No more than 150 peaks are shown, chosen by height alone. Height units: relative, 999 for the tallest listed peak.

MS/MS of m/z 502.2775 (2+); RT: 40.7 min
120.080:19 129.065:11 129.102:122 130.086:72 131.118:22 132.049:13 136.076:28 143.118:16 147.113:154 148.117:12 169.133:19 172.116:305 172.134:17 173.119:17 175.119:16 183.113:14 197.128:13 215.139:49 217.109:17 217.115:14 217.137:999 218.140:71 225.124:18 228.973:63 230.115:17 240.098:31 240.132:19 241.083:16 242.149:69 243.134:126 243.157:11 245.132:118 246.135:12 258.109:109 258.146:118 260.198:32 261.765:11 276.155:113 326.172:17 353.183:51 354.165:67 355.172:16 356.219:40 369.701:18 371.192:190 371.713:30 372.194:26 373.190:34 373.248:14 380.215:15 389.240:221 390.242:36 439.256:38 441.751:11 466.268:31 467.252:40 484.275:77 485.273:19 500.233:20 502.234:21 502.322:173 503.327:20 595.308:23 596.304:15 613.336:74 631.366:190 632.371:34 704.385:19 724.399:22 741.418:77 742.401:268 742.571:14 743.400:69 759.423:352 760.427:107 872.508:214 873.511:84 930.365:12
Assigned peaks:
| m/z | ion |
|---|---|
| 129.102 | y1-H2O+ |
| 130.086 | y1-NH3+ |
| 147.113 | y1+ |
| 148.117 | y1+ M+1 |
| 215.139 | internal EI-CO |
| 217.137 | a2+ |
| 218.140 | a2+ M+1 |
| 225.124 | internal EI-H2O |
| 230.115 | internal QE-CO |
| 240.098 | internal QE-H2O |
| 242.149 | internal LQ |
| 243.134 | internal EI |
| 245.132 | b2+ |
| 246.135 | b2+ M+1 |
| 258.109 | internal QE |
| 258.146 | y2-H2O+ |
| 276.155 | y2+ |
| 353.183 | internal LQE-H2O |
| 356.219 | internal EIL |
| 371.192 | internal LQE |
| 372.194 | internal LQE M+1 |
| 373.190 | b3+ |
| 380.215 | y6++ |
| 389.240 | y3+ |
| 390.242 | y3+ M+1 |
| 484.275 | internal LQEI |
| 631.366 | y5+ |
| 632.371 | y5+ M+1 |
| 741.418 | y6-H2O+ |
| 742.401 | y6-NH3+ |
| 743.400 | y6-NH3+ M+1 |
| 759.423 | y6+ |
| 760.427 | y6+ M+1 |
| 872.508 | y7+ |
| 873.511 | y7+ M+1 |
Suggested sequence: MLQEILEK
P(correct): 0.99
Close rivals: -
Modified residues: none | Molecular formula: C44H78N10O14S | Theoretical neutral mass: 1002.5420 Da | Error: -1.5 ppm | Bond coverage: 6 of 7 | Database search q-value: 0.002 | Observed mass: 1002.540 Da

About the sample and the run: The sample: organism: Metallosphaera javensis; material: whole cells; treatment: none (host monoculture). Protease for the digest: trypsin. For these measurements the instrument was Orbitrap Exploris 480 and fragmentation was done by HCD.